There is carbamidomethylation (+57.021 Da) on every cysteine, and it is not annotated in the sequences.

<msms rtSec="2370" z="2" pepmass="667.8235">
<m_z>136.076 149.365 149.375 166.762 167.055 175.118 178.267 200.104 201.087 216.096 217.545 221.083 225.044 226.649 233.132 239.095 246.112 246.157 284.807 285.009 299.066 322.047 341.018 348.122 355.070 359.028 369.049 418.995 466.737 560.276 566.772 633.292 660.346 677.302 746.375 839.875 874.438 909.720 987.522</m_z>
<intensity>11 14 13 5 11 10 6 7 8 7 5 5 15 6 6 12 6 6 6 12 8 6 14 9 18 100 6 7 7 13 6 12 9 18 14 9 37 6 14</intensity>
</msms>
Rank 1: AEM(ox)LGAINQESR
Estimated confidence: firm
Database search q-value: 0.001
Taxon: Homo sapiens
Neutral mass: 1333.632 Da
Fragment assignments: y1 (175.118) | y5 (633.292) | y6 (746.375) | y8 (874.438) | y9 (987.522) | b2 (201.087) | b3 (348.122)

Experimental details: The sample originates from Homo sapiens. The sample: strain: OSU-CLL; material: cells; treatment: alkyne-tagged analog 19; time: 2 h; extract: click-chemistry biotin azide streptavidin pull-down, tryptic digest. The peptides result from digestion with trypsin. Data were collected with HCD fragmentation on Orbitrap Fusion Lumos.